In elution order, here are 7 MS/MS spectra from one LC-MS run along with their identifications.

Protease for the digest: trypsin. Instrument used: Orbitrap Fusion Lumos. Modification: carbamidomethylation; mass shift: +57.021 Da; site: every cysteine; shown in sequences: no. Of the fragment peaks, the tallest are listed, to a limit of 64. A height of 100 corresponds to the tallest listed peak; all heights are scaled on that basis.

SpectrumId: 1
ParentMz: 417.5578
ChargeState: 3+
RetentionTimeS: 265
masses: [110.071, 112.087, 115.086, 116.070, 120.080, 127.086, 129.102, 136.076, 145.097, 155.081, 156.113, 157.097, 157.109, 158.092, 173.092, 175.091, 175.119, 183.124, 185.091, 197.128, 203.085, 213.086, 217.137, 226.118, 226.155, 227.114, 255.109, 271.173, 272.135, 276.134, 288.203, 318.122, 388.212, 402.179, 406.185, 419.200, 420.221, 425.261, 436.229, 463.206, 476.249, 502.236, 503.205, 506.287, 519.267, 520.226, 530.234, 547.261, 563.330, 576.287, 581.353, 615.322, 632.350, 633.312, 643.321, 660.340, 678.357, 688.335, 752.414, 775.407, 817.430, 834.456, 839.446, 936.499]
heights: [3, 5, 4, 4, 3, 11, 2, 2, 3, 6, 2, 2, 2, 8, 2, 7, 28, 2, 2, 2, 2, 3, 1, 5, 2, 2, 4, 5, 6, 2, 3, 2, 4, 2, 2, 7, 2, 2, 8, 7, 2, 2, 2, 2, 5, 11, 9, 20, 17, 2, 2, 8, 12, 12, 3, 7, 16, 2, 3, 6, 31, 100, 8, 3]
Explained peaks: y1 (175.12); y2 (288.20); y3 (425.26); y5 (581.35); y7 (752.41); y8 (839.45); y9 (936.50); b2 (173.09); y1-18 (157.11); y1-17 (158.09); y2-17 (271.17); b2-18 (155.08); b3-18 (226.12); a2 (145.10); H immonium (110.07); R-17 immonium (112.09)
Proposed peptides:
1. ATAAPSGNGVHLR [near certain, 99%]
Mods: none | Theoretical neutral mass: 1249.6527 Da | Backbone bonds with an ion: 8 of 12 | Precursor neutral mass: 1249.652 Da

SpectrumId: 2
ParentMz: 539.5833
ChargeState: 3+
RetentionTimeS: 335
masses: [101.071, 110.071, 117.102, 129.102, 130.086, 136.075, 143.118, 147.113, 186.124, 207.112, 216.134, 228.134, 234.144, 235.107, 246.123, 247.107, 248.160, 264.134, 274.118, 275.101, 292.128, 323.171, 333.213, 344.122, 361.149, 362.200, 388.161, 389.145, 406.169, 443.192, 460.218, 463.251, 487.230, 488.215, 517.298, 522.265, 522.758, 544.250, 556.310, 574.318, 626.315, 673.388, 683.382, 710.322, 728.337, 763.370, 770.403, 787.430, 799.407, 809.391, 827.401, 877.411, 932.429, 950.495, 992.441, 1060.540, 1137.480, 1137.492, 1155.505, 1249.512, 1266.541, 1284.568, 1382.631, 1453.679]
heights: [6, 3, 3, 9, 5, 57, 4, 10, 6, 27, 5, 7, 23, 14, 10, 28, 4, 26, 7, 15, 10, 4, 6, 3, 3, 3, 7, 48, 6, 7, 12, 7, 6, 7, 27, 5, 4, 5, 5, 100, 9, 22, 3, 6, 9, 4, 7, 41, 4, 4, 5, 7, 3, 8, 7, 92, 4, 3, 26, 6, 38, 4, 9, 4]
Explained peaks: y1 (147.11); y2 (248.16); y3 (362.20); y4 (463.25); y5 (626.32); y6 (763.37); y7 (877.41); y8 (992.44); y9 (1155.51); y11 (1382.63); y12 (1453.68); b2 (235.11); y1-18 (129.10); y1-17 (130.09); y8-17^2 (488.22); y9-18 (1137.49); y10-17 (1266.54); a2 (207.11); Q immonium (101.07); H immonium (110.07); Y immonium (136.08)
Proposed peptides:
1. YAVQYDNHYTNTK [near certain, 99%]
Mods: none | Theoretical neutral mass: 1615.7267 Da | Backbone bonds with an ion: 11 of 12 | Precursor neutral mass: 1615.728 Da

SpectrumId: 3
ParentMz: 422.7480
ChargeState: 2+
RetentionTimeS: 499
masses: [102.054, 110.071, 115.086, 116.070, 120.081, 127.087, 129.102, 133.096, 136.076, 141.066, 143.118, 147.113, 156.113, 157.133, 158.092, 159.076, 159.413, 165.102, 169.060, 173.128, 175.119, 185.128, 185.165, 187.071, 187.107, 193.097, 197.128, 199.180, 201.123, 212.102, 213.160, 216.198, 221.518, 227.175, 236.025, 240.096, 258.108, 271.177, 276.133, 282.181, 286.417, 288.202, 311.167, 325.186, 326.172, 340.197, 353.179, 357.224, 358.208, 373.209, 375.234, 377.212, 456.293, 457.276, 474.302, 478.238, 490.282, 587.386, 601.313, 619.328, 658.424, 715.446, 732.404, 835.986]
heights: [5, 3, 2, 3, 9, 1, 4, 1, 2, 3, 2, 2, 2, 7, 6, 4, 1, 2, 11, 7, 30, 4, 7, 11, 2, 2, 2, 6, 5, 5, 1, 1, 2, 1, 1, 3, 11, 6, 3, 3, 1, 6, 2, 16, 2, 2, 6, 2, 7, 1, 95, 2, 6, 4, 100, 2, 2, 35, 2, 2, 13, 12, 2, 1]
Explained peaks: y1 (175.12); y2 (288.20); y3 (375.23); y4 (474.30); y5 (587.39); y6 (658.42); y7 (715.45); b2 (187.07); b3 (258.11); y1-17 (158.09); y2-17 (271.18); y3-18 (357.22); y3-17 (358.21); y4-18 (456.29); y4-17 (457.28); b2-18 (169.06); b3-18 (240.10); b4-18 (353.18); a1 (102.05); a2 (159.08); AL-28 internal (157.13); SL-28 internal (173.13); AL internal (185.13); LV-28 internal (185.17); VS internal (187.11); SL internal (201.12); LV internal (213.16)
Proposed peptides:
1. EGALVSLR [near certain, 99%]
Mods: none | Theoretical neutral mass: 843.4814 Da | Backbone bonds with an ion: 7 of 7 | Precursor neutral mass: 843.481 Da

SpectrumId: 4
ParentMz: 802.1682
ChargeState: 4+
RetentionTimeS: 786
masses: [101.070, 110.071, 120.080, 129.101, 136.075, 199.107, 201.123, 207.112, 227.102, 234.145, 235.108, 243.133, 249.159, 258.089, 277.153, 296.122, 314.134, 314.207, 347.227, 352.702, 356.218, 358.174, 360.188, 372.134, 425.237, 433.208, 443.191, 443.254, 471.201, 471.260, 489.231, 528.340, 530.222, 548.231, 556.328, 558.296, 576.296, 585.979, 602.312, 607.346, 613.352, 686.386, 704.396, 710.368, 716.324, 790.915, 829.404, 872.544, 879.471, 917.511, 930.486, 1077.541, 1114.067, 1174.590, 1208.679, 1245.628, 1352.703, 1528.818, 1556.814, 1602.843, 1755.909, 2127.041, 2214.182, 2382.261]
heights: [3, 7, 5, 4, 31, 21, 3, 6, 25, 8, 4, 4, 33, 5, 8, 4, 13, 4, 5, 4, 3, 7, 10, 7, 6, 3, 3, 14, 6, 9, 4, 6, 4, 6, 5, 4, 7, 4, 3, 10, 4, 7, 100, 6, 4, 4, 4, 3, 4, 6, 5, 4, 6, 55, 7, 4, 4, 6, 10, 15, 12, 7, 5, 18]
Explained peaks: y2 (234.15); y3 (347.23); y5 (607.35); y6 (704.40); y6^2 (352.70); y8 (917.51); y9 (1077.54); y10 (1174.59); y11 (1245.63); y16^2 (930.49); y19 (2214.18); y21 (2382.26); b2 (277.15); b19^3 (710.37); y1-18 (129.10); y6-18 (686.39); a2 (249.16); PE-28 internal (199.11); LS internal (201.12); SF-28 internal (207.11); PE internal (227.10); SF internal (235.11); PC internal (258.09); PES-18 internal (296.12); PES internal (314.13); PPY internal (358.17); PCN internal (372.13); PCNV internal (471.20); PPYL internal (471.26); PESFS internal (548.23); Q immonium (101.07); H immonium (110.07); F immonium (120.08); Y immonium (136.08)
Proposed peptides:
1. IYPESFSPAIQLHLVHQAPCNVPPYLSK [very likely, 90%]
Mods: only the fixed ones | Theoretical neutral mass: 3204.6430 Da | Backbone bonds with an ion: 12 of 27 | Precursor neutral mass: 3204.644 Da

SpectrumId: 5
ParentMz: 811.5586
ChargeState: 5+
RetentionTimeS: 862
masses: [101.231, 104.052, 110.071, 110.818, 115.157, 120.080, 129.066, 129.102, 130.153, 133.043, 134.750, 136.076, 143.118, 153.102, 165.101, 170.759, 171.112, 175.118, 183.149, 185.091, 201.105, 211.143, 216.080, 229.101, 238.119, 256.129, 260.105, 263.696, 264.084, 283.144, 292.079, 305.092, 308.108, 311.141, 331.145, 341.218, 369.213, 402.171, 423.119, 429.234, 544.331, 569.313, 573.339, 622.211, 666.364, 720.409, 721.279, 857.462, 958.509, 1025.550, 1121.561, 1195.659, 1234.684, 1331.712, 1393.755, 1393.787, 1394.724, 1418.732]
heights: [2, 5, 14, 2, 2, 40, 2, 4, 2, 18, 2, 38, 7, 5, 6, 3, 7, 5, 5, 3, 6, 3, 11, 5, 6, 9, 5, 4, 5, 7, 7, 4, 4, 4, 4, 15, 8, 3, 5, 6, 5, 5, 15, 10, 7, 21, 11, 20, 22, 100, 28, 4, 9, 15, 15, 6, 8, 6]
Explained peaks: y1 (175.12); y5 (573.34); y6 (720.41); y7 (857.46); y7^2 (429.23); y8 (958.51); y9 (1121.56); y11 (1331.71); y11^2 (666.36); y12 (1418.73); b2 (292.08); b3 (423.12); b5 (622.21); b6 (721.28); a1 (133.04); a2 (264.08); AV-28 internal (143.12); AV internal (171.11); PI-28 internal (183.15); SP internal (185.09); PI internal (211.14); ASP-18 internal (238.12); ASP internal (256.13); MQ internal (260.11); YF-28 internal (283.14); CSG internal (305.09); FC internal (308.11); YF internal (311.14); MQA internal (331.15); LASP internal (369.21); M immonium (104.05); H immonium (110.07); F immonium (120.08); Y immonium (136.08)
Proposed peptides:
1. CMMQAVYFCSGMDNDFHHYGLASPIYTHFTSPIR [very likely, 90%]
Mods: only the fixed ones | Theoretical neutral mass: 4052.7565 Da | Backbone bonds with an ion: 12 of 33 | Precursor neutral mass: 4052.757 Da

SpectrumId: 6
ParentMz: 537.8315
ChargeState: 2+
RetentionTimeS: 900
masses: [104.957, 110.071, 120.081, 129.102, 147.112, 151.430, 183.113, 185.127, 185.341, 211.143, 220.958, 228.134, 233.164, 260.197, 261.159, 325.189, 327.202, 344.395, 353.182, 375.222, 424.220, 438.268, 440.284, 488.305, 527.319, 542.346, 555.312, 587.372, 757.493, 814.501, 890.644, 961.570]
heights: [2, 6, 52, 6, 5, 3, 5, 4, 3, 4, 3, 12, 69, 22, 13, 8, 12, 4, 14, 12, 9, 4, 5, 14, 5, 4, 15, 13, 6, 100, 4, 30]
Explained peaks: y1 (147.11); y2 (260.20); y3 (375.22); y4 (488.31); y5 (587.37); y8 (814.50); y9 (961.57); b2 (261.16); y1-18 (129.10); a2 (233.16); GGL internal (228.13); GGLV internal (327.20); F immonium (120.08)
Proposed peptides:
1. LFGGLVLDIK [near certain, 99%]
Mods: none | Theoretical neutral mass: 1073.6485 Da | Backbone bonds with an ion: 7 of 9 | Precursor neutral mass: 1073.648 Da

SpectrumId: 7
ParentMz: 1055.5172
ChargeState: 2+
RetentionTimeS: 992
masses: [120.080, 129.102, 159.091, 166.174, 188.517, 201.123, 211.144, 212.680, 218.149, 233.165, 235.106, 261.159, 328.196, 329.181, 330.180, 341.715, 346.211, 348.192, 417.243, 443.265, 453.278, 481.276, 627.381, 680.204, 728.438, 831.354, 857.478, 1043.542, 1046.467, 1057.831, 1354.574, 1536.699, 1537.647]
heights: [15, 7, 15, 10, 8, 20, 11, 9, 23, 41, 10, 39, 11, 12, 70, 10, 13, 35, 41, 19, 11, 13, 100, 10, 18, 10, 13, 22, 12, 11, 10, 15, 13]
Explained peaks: y2 (218.15); y3 (346.21); y4 (417.24); y6 (627.38); y7 (728.44); y8 (857.48); y9 (1043.54); y13 (1536.70); b2 (261.16); b3 (348.19); y1-18 (129.10); y2-17 (201.12); y3-18 (328.20); y3-17 (329.18); b3-18 (330.18); b4-18 (443.27); a2 (233.17); PI internal (211.14); FS internal (235.11); PIAQA internal (481.28); F immonium (120.08); W immonium (159.09)
Proposed peptides:
1. LFSLLSDCMWETPIAQAK [near certain, 99%]
Mods: only the fixed ones | Theoretical neutral mass: 2109.0275 Da | Backbone bonds with an ion: 10 of 17 | Precursor neutral mass: 2109.020 Da